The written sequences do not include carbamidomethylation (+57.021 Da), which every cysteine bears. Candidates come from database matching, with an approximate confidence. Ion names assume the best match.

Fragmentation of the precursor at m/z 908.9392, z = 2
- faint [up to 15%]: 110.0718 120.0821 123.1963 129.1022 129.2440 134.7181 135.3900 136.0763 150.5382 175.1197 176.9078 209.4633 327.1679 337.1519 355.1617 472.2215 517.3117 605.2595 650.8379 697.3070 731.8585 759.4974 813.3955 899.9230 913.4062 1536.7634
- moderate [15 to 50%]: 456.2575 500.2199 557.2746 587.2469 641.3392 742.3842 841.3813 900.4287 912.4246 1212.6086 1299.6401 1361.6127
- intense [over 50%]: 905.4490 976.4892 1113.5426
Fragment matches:
175.1197 y1
456.2575 y4
641.3392 y6
742.3842 y7
905.4490 y8
976.4892 y9
1113.5426 y10
557.2746 y10²⁺
1212.6086 y11
1299.6401 y12
731.8585 y13²⁺
355.1617 b4
605.2595 b6
841.3813 b8
912.4246 b9
1361.6127 b13
337.1519 b4-H2O
500.2199 b5-H2O
587.2469 b6-H2O
327.1679 a4
813.3955 a8
899.9230 precursor-H2O²⁺
900.4287 precursor-NH3²⁺
110.0718 H immonium
136.0763 Y immonium
Plausible peptides:
* [-17.0265]-QGVSYSVHAYTGQPSPR (confidence 99%)
Calculated monoisotopic mass: 1815.8540 Da
Precursor mass error: +5.4 ppm
Share of listed intensity explained: 88%
Backbone bonds with an ion: 10 of 16
Protein match: Mitotic interactor and substrate of PLK1 (MISP, Q8IVT2)
Location: 64-80
Neutral mass: 1815.864 Da

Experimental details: Sample from Homo sapiens. Experimental condition: strain: HCC1143; material: cells; extract: HLA class I bound peptides (immunoprecipitation); method: Q Exactive. Frag. method: HCD.